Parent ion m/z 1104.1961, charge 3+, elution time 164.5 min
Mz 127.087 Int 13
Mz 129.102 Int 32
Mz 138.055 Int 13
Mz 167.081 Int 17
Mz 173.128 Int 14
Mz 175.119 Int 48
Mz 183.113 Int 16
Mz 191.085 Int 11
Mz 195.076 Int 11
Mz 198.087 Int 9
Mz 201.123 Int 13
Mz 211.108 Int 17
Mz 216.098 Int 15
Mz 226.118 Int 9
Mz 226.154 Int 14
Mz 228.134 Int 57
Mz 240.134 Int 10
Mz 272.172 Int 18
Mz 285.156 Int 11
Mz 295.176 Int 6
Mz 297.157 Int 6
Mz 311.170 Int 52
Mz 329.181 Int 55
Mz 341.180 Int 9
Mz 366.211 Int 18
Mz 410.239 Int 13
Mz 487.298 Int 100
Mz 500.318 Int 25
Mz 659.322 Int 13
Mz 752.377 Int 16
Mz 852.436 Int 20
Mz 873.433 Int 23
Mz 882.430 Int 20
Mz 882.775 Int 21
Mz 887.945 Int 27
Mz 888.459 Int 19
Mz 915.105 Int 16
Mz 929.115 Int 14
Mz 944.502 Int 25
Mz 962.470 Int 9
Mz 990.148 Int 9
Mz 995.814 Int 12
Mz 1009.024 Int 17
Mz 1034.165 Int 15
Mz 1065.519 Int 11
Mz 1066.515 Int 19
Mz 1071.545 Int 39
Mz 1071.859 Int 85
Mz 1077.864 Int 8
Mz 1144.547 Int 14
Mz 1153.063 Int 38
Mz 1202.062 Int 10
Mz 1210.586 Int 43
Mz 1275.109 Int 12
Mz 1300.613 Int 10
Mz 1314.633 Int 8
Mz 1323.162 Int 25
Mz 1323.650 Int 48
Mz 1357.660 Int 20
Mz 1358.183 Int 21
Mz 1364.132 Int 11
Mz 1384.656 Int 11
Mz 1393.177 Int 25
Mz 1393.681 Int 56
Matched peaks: y1 = 175.119 | y4 = 487.298 | y8 = 873.433 | y13(2+) = 659.322 | y15(2+) = 752.377 | y17(2+) = 852.436 | y18(2+) = 887.945 | y19(2+) = 944.502 | y20(2+) = 1009.024 | y22(2+) = 1153.063 | y23(2+) = 1210.586 | y25(2+) = 1323.162 | b2 = 228.134 | b3 = 329.181 | y13-NH3 = 1300.613 | y22-NH3(2+) = 1144.547 | y23-NH3(2+) = 1202.062 | y25-NH3(2+) = 1314.633 | y26-H3PO4(2+) = 1357.660 | y27-H3PO4(2+) = 1393.177 | b2-NH3 = 211.108 | b3-H2O = 311.170 | b4-H2O = 410.239 | precursor-H3PO4(3+) = 1071.545 | int. TV-CO = 173.128 | int. TV-H2O = 183.113 | int. NT-H2O = 198.087 | int. TV = 201.123 | int. NT = 216.098 | int. PK = 226.154 | int. PKD = 341.180 | y27-H3PO4(2+) M+1 = 1393.681
First choice: LNTVAS(+79.97)PKDC(+57.02)QELASISVGSGSRPSSDLQAR
Probability correct: 0.99
Mods: phosphorylation on S6 and carbamidomethylation on C10; Molecular formula: C132H225N42O53PS; Precursor mass error: +0.1 ppm; Intensity explained: 61%; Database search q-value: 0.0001; Protein: Msx2-interacting protein (SPEN, Q96T58); Neutral mass: 3309.566 Da; Order not fixed by the main ion series: L1-N2, V4-S6, P7-K8, C10-Q11, S15-I16, S17-V18, G19-R23, P24-D27, L28-A30

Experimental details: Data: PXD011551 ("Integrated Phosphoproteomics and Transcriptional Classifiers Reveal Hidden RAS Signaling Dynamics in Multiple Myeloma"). The biological material was derived from Homo sapiens. The sample: health: multiple myeloma; strain: MM.1S; extract: phosphopeptide enrichment (Fe3+-IMAC). Cleaved with trypsin. Recorded with HCD fragmentation (instrument: Q Exactive Plus).